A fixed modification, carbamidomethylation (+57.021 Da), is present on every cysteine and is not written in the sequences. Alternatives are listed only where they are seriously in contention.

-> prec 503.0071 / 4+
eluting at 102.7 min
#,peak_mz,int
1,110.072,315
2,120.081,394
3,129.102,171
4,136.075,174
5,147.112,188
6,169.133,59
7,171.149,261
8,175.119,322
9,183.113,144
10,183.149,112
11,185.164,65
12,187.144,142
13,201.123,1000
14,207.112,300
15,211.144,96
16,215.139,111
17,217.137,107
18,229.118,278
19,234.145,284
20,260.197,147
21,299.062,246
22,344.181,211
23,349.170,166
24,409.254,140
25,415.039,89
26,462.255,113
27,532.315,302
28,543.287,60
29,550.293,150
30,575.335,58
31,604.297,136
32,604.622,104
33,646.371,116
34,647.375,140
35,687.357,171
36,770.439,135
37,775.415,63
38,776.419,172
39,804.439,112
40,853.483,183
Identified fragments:
- 110.072: immonium H
- 120.081: immonium F
- 171.149: a_2
- 175.119: y_1
- 344.181: y_5++
- 462.255: y_12+++
- 543.287: y_9++
- 550.293: y_4
- 604.297: y_16+++
- 687.357: y_5
Candidate peptides:
  VVSSDHEAVN[Deamidated]GILHFIDR (favoured)

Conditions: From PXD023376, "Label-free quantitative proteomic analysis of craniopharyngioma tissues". Origin (species): Homo sapiens. Label-free proteomic comparison of the two craniopharyngioma subtypes, adamantinomatous (ACP) and papillary (PCP), using frozen tumor tissue. Six ACP and six PCP tumors were each analysed by single-run LC-MS/MS to find subtype-associated protein changes. Recorded for this sample: material: tumor tissue; clinical group: papillary craniopharyngioma. The protease used was trypsin. Mass spectrometer: Q Exactive Plus. Fragmentation method: HCD.